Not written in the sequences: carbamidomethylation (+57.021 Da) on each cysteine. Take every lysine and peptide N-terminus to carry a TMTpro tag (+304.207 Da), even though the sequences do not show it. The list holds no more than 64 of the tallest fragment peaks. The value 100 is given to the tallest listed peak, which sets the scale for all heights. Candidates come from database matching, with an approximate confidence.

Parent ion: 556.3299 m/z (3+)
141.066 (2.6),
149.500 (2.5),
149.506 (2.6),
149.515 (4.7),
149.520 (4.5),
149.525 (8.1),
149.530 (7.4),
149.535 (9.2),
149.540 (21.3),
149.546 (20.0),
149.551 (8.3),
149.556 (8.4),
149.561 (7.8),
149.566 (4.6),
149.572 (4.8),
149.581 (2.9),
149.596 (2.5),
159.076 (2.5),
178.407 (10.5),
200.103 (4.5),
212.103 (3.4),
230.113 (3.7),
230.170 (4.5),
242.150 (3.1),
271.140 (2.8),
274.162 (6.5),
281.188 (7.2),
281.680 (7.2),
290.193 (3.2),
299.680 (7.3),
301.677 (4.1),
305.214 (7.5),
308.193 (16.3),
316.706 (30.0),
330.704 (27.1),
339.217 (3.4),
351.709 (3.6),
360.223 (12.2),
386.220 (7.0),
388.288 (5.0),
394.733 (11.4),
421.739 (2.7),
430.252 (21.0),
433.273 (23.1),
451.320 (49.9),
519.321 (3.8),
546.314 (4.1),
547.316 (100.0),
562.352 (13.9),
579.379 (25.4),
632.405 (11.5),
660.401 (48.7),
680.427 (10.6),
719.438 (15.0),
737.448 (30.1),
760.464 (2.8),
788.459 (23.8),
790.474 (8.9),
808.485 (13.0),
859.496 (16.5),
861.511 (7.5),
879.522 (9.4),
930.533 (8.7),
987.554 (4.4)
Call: QNIQAAGTQK (almost certain, 99%)
Molecular formula: C59[13C]14H125N17[15N]4O22; Monoisotopic mass: 1665.9659 Da; Bond coverage: 9 of 9; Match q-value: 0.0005; Organism: Homo sapiens; Specificity: one end was not made by the enzyme; Order not fixed by the main ion series: none
Fragment matches:
m/z 141.066: internal GT-18
m/z 159.076: internal GT
m/z 200.103: internal QA
m/z 212.103: internal TQ-18
m/z 230.113: internal TQ
m/z 242.150: internal IQ
m/z 271.140: internal QAA
m/z 281.680: y(2)-17^2
m/z 290.193: y(2)^2
m/z 305.214: intact tag
m/z 360.223: y(4)-18^2
m/z 433.273: b(1)
m/z 451.320: y(1)
m/z 519.321: a(2)
m/z 547.316: b(2)
m/z 562.352: y(2)-17
m/z 579.379: y(2)
m/z 632.405: a(3)
m/z 660.401: b(3)
m/z 680.427: y(3)
m/z 719.438: y(4)-18
m/z 737.448: y(4)
m/z 760.464: a(4)
m/z 788.459: b(4)
m/z 790.474: y(5)-18
m/z 808.485: y(5)
m/z 859.496: b(5)
m/z 861.511: y(6)-18
m/z 879.522: y(6)
m/z 930.533: b(6)
m/z 987.554: b(7)

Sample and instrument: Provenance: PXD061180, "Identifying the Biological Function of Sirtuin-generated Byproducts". Sample source (organism): Homo sapiens. Proteolysis was carried out with trypsin. Fragmentation was carried out by HCD, with Orbitrap Fusion Lumos as the instrument.